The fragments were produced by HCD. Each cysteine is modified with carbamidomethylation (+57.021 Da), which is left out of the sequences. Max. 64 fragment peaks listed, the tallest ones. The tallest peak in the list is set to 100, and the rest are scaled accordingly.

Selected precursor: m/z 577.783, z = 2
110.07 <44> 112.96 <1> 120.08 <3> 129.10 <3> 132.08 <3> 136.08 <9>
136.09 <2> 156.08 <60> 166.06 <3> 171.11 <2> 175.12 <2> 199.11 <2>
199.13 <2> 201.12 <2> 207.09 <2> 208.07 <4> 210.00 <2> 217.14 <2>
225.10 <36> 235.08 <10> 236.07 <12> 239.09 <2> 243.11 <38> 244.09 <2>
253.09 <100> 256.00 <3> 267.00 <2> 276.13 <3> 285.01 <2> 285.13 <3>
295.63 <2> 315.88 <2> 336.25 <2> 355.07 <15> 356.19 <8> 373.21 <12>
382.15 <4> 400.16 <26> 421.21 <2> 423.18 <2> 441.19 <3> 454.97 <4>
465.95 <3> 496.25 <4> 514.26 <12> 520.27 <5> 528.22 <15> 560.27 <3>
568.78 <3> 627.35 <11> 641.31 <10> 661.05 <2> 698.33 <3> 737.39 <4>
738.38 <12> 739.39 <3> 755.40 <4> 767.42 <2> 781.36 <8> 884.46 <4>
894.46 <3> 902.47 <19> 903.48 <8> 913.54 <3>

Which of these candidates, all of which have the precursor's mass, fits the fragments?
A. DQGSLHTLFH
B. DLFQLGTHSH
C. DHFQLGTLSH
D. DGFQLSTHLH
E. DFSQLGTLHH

Answer: C
For the b and y ions, the match counts are 3 for A, 3 for B, 13 for C, 2 for D and 2 for E.

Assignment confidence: 0.99
Fragment matches:
- 110.07: imm H
- 120.08: imm F
- 156.08: y1
- 171.11: internal LG
- 201.12: internal LS
- 225.10: a2
- 235.08: b2-H2O
- 243.11: y2
- 253.09: b2
- 276.13: internal FQ
- 285.13: internal HF
- 356.19: y3
- 382.15: b3-H2O
- 400.16: b3
- 496.25: y5-H2O
- 514.26: y5
- 520.27: y9^2+
- 528.22: b4
- 568.78: parent-H2O^2+
- 627.35: y6
- 641.31: b5
- 698.33: b6
- 737.39: y7-H2O
- 738.38: y7-NH3
- 755.40: y7
- 781.36: b7-H2O
- 884.46: y8-H2O
- 894.46: b8-H2O
- 902.47: y8